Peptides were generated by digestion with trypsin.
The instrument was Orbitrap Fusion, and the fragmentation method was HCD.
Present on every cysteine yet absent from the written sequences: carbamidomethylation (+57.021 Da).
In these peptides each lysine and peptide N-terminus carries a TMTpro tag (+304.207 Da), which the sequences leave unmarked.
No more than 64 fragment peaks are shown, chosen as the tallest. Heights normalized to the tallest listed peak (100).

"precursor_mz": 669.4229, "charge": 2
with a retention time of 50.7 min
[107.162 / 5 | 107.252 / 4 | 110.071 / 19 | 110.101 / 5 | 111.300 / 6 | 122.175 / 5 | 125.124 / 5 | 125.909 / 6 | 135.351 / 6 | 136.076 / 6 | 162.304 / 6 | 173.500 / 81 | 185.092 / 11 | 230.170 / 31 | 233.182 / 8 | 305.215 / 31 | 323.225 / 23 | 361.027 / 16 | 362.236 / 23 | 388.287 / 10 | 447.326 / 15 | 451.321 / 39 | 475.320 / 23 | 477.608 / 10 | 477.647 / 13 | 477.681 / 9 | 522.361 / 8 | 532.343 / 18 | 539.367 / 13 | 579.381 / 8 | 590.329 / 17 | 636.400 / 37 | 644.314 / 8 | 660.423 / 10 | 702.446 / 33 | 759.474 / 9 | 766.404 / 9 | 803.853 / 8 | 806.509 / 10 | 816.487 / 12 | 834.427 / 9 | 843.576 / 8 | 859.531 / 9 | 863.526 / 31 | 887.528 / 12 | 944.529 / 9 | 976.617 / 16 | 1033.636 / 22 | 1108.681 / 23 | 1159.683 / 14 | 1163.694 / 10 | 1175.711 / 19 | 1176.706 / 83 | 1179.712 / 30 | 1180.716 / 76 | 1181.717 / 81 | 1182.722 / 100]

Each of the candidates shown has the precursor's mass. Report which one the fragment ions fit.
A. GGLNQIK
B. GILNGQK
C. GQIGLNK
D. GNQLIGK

Answer: B (GILNGQK). The number of matched b and y ions is 6 for A, 10 for B, 4 for C and 4 for D.

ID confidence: 95%
Peak labels:
* 451.321 = y1
* 636.400 = y3
* 702.446 = b4
* 863.526 = y5
* 305.215 = cleaved tag
* 475.320 = b2
* 362.236 = b1
* 976.617 = y6
* 447.326 = a2
* 887.528 = b6
* 660.423 = parent-H2O++
* 759.474 = b5
* 859.531 = a6
* 579.381 = y2